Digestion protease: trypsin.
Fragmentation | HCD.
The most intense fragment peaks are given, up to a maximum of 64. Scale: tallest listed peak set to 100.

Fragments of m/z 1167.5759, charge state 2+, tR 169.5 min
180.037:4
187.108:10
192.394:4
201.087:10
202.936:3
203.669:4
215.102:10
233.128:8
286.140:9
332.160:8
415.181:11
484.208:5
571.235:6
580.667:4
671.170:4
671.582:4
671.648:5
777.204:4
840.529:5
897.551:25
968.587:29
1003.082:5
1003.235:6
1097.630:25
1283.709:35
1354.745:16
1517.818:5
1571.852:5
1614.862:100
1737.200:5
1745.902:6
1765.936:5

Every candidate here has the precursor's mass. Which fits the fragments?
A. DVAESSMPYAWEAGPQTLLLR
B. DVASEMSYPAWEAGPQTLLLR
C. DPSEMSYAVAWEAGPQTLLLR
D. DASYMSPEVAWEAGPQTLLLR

DVAESSMPYAWEAGPQTLLLR, candidate A. Matched b and y ions per candidate: 12 for A, 9 for B, 6 for C and 6 for D.

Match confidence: confident
Labelled peaks: a2 = 187.11 | internal AE = 201.09 | b2 = 215.10 | b3 = 286.14 | internal PYA = 332.16 | b4 = 415.18 | b5-H2O = 484.21 | b6-H2O = 571.24 | y7 = 840.53 | y8 = 897.55 | y9 = 968.59 | y10 = 1097.63 | y11 = 1283.71 | y12 = 1354.75 | y13 = 1517.82 | y14 = 1614.86 | y15 = 1745.90